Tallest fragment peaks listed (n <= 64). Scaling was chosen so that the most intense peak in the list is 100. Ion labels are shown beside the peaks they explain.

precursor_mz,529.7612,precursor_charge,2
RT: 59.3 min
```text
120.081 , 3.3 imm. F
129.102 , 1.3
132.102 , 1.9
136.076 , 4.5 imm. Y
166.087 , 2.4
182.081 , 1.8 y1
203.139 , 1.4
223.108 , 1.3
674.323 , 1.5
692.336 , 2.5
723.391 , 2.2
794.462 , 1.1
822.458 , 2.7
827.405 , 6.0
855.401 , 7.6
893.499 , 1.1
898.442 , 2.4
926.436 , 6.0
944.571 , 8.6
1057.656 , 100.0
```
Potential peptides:
1. GEKLFSSQY: about even, 60%

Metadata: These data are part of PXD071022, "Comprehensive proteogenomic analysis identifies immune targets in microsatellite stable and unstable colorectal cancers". The origin of the sample is Homo sapiens. Sample conditions: material: primary tumor tissue (colon); clinical group: colorectal adenocarcinoma; extract: HLA class I peptides (W6/32 immunoprecipitation). Enzyme: none (no digestion step). Instrument for these spectra: Orbitrap Ascend.